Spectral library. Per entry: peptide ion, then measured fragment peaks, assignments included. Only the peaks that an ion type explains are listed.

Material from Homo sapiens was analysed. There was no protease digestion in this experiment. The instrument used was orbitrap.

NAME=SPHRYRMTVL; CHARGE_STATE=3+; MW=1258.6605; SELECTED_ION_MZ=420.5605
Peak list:
1001.512   100% [a8]
1011.496   52% [b8-H2O]
1029.507   46% [b8]
1075.584   36% [y8]
132.102   35% [y1]
797.418   30% [b6]
1172.639   26% [y9]
157.098   12% [a2]
136.076   9% [Imm-Y]
185.093   8% [b2]
780.393   8% [b6-NH3]
613.332   4% [int(HRYR)]
Reliability: 99%

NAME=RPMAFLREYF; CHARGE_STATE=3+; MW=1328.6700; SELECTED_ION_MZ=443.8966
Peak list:
120.081   100% [Imm-F]
973.542   42% [a8]
872.494   27% [b7]
727.379   24% [y5]
136.076   23% [Imm-Y]
428.244   22% [a4]
456.240   20% [b4]
166.087   20% [y1]
1001.538   19% [b8]
385.202   13% [b3]
614.294   11% [y4]
603.307   10% [b5]
575.313   10% [a5]
874.448   10% [y6]
716.394   6% [b6]
844.499   5% [a7]
270.193   5% [int(LR)]
Reliability: 99%

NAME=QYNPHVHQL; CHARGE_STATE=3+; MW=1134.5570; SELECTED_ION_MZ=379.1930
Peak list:
136.076   100% [Imm-Y]
730.401   35% [y6]
242.150   32% [y2-H2O]
616.318   32% [y5-NH3]
132.102   23% [y1]
243.135   20% [y2-NH3]
388.162   17% [b3-H2O]
479.262   14% [y4-NH3]
623.260   14% [b5-NH3]
622.273   14% [b5-H2O]
397.220   13% [y3]
317.178   12% [y5++]
Reliability: 99%

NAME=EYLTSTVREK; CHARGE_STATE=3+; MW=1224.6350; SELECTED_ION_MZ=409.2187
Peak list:
719.406   100% [y6]
820.454   64% [y7]
136.076   62% [Imm-Y]
632.374   61% [y5]
531.326   25% [y4]
265.119   20% [a2]
161.092   17% [int(TS-CO)]
187.145   12% [int(LT-CO)]
129.103   11% [y1-H2O]
614.364   10% [y5-H2O]
189.088   9% [int(TS)]
432.257   9% [y3]
215.140   7% [int(LT)]
933.541   6% [y8]
915.531   5% [y8-H2O]
701.397   5% [y6-H2O]
615.349   4% [y5-NH3]
702.386   4% [y6-NH3]
171.077   4% [int(TS-H2O)]
197.129   4% [int(LT-H2O)]
802.447   3% [y7-H2O]
275.104   3% [b2-H2O]
130.086   3% [y1-NH3]
Reliability: 99%